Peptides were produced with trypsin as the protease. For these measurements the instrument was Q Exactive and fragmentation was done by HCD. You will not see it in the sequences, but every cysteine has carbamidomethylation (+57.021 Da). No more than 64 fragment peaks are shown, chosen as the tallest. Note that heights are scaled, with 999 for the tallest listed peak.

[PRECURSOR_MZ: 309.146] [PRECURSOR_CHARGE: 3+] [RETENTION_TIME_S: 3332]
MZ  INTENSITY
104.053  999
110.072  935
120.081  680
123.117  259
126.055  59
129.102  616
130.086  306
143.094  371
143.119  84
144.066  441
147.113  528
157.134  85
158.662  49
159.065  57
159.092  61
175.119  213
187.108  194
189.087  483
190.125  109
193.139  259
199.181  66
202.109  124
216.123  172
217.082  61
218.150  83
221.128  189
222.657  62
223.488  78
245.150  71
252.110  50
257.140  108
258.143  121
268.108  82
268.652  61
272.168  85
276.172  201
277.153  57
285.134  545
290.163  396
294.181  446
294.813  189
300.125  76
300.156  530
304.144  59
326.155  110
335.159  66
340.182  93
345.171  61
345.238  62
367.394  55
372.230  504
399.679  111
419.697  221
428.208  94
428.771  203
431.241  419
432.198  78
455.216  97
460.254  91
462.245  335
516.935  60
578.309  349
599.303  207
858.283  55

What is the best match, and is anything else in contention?
MDTFHFK
Confidence: near certain
Not ruled out: none

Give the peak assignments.
147.113 is y1, 294.181 is y2, 431.241 is y3, 216.123 is y3++, 578.309 is y4, 340.182 is y5++, 129.102 is y1-H2O, 130.086 is y1-NH3, 276.172 is y2-H2O, 277.153 is y2-NH3, 104.053 is M immonium, 110.072 is H immonium, 120.081 is F immonium